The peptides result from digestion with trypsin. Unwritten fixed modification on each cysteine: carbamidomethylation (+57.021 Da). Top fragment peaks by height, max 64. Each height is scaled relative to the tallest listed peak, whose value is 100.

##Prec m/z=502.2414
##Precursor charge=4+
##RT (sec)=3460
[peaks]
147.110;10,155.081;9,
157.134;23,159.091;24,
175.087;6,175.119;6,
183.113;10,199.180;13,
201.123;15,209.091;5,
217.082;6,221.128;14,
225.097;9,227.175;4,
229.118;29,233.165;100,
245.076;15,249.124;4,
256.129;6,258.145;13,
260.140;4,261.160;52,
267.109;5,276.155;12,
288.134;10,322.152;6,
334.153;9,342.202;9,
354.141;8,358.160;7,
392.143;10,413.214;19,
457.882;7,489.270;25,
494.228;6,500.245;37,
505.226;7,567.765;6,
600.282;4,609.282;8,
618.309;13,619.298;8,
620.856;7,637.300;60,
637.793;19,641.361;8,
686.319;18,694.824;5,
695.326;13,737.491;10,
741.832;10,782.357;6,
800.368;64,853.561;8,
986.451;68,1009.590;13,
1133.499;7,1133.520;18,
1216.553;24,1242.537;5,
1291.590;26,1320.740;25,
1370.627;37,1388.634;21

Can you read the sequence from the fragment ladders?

Precursor (4+) at m/z 502.2414: neutral mass 2004.936 Da.

y ions: C-terminus first, starting mass water plus a proton (19.018):
y1 147.110: +128.092 = K
y2 276.155: +129.045 = E
y3 413.214: +137.059 = H
y4 500.245: +87.031 = S
y5 637.300: +137.055 = H
y6 800.368: +163.068 = Y
y7 986.451: +186.083 = W
y8 1133.520: +147.069 = F
y10 1291.590: +158.070 = tentatively A + S, or G + T, order unknown
y11 1388.634: +97.044 = P
Spacing between the final y ion and MH+: 617.31 = a gap, left open

Start at 1.007 (a proton) and follow the b series from the N-terminus:
b2 261.160: +260.153 = tentatively F + L/I, order unknown
b4 489.270: +228.110 = tentatively D + L/I, or E + V, or M + P, order unknown
b5 618.309: +129.039 = E

Reading, N- to C-terminus: (260.153 Da)(228.110 Da)EP(158.070 Da)FWYHSHEK (unresolved stretches are given as masses).

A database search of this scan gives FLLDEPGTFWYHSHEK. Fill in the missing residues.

260.153 = FL (calculated 260.152)
228.110 = LD (calculated 228.111)
158.070 = GT (calculated 158.069)
Its calculated mass is 2004.937 Da, and the precursor gives 2004.936.

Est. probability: 0.99
Marked peaks:
147.110 y1
276.155 y2
413.214 y3
500.245 y4
637.300 y5
800.368 y6
986.451 y7
1133.520 y8
1291.590 y10
1388.634 y11
694.824 y11++
261.160 b2
489.270 b4
618.309 b5
258.145 y2-H2O
619.298 y5-H2O
782.357 y6-H2O
1216.553 y9-H2O
609.282 y9-NH3++
637.793 y10-NH3++
1370.627 y11-H2O
686.319 y11-NH3++
233.165 a2
155.081 internal PG
199.180 internal LL-CO
201.123 internal LD-CO
217.082 internal DE-CO
221.128 internal TF-CO
225.097 internal HS
227.175 internal LL
229.118 internal LD
245.076 internal DE
249.124 internal TF
256.129 internal PGT
267.109 internal HE
334.153 internal FW
342.202 internal LLD
354.141 internal SHE
358.160 internal LDE
159.091 imm W